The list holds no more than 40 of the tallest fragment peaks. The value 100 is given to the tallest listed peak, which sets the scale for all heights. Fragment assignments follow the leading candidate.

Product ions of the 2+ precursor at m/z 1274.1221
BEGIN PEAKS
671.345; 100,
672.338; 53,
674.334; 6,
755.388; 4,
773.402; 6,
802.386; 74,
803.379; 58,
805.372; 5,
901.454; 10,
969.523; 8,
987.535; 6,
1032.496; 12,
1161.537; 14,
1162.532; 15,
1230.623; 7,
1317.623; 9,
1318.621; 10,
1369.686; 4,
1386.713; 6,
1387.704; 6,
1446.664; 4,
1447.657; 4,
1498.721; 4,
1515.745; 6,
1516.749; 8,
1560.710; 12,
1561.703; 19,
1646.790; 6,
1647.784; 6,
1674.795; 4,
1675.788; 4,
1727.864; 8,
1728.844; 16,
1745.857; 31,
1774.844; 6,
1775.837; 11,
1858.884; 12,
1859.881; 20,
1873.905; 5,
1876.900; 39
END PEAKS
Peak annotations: y6 671.345 | b7 674.334 | b8-H2O 755.388 | b8 773.402 | y7 802.386 | y8 901.454 | b10-H2O 969.523 | b10 987.535 | y9 1032.496 | y10 1161.537 | y10 isotope 1162.532 | b12 1230.623 | y12 1317.623 | y12 isotope 1318.621 | b14-NH3 1369.686 | b14 1386.713 | y13 1446.664 | y13 isotope 1447.657 | b15-NH3 1498.721 | b15 1515.745 | b15 isotope 1516.749 | y14 1560.710 | y14 isotope 1561.703 | b16 1646.790 | b16 isotope 1647.784 | b17-NH3 1728.844 | b17 1745.857 | y16 1774.844 | y16 isotope 1775.837 | b18-H2O 1858.884 | b18-NH3 1859.881 | y17 1873.905 | b18 1876.900
Peptide matches:
1. TTDVTGVVTLNEGVEMVMPGDNIR (90%)
Chemical formula: C106H179N29O39S2 | Monoisotopic mass: 2546.2356 Da | Precursor mass error: -2.4 ppm | Intensity explained: 78% | Cleavages seen: 10 of 23 | Observed mass: 2546.230 Da | Order not shown by the fragments: T1-V7, T9-L10, G13-V14, P19-R24

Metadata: The proteins had been digested by trypsin. Acquisition details: instrument LTQ Orbitrap Velos, fragmentation CID.